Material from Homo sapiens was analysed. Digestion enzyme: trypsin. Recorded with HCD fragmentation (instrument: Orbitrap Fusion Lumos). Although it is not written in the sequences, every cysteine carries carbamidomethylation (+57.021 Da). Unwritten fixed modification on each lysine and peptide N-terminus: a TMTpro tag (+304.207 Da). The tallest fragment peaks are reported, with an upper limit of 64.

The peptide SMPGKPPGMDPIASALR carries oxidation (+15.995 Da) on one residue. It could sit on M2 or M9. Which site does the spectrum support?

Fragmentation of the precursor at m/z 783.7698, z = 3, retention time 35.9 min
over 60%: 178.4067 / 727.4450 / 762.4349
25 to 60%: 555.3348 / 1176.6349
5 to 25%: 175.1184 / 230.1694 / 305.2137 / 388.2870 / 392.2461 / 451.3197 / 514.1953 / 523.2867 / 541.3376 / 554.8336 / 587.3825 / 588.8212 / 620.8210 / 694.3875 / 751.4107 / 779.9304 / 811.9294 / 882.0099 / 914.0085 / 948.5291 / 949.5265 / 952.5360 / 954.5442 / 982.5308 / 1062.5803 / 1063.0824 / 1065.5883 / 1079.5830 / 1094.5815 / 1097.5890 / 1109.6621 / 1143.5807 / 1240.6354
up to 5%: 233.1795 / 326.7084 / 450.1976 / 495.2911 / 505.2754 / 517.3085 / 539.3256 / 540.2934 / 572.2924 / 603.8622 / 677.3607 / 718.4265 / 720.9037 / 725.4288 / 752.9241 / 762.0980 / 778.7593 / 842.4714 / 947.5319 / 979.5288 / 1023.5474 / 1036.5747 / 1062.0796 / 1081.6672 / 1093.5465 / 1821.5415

Modified at M9: SMPGKPPGM(ox)DPIASALR. The signal assigned to b2 at 523.2867, b5^2 at 555.3348 and y12 at 1240.6354 is compatible with M9 and not with M2.

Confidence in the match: very high, 99%
Assignments: 175.1184 is y1, 305.2137 is tag ion, 392.2461 is b1, 495.2911 is a2, 505.2754 is b2-18, 514.1953 is int(PPGM(ox)D), 517.3085 is y5, 523.2867 is b2, 540.2934 is y11-64^2, 555.3348 is b5^2, 572.2924 is y11^2, 587.3825 is int(PGK), 588.8212 is y12-64^2, 603.8622 is b6^2, 620.8210 is y12^2, 677.3607 is b4, 718.4265 is int(MPGK), 727.4450 is y7, 762.4349 is precursor-64^3, 811.9294 is b10^2, 842.4714 is y8, 882.0099 is y15-64^2, 914.0085 is y15^2, 947.5319 is y16-64^2, 979.5288 is y16^2, 982.5308 is y10-64, 1079.5830 is b16-17^2, 1081.6672 is a5, 1109.6621 is b5, 1143.5807 is y11, 1176.6349 is y12-64, 1240.6354 is y12